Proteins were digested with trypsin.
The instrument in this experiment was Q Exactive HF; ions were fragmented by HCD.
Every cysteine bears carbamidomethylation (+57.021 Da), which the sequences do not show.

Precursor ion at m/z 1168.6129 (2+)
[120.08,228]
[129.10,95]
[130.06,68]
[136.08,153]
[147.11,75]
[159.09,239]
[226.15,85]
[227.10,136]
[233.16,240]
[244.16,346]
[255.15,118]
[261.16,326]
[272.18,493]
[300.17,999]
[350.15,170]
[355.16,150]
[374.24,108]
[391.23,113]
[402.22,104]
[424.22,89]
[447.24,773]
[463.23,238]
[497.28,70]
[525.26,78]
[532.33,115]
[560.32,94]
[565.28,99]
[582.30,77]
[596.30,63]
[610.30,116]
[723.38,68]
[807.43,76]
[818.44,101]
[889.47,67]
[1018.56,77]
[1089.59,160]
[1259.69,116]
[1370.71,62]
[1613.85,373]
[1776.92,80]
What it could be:
  WLFIYPEQGIATVNELAFPK [very strong]
Modifications: none; Chemical formula: C114H166N24O29; Mass error: -6.0 ppm; Share of listed intensity explained: 84%; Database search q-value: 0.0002; Neutral mass: 2335.211 Da
What each peak is:
  300.17 b2
  447.24 b3
  272.18 a2
  1613.85 y15
  244.16 y2
  261.16 int LF
  233.16 int LF-CO
  159.09 W immonium
  120.08 F immonium
  1089.59 y10
  136.08 Y immonium
  355.16 int PEQ
  227.10 int PE
  1259.69 y12
  532.33 a4
  391.23 y3
  374.24 int LFI
  818.44 y7
  129.10 y1-H2O
  560.32 b4
  424.22 int FIY
  226.15 y2-H2O
  1776.92 y16
  525.26 int PEQGI
  1018.56 y9
  807.43 y15^2
  147.11 y1
  723.38 b5
  596.30 int PEQGIA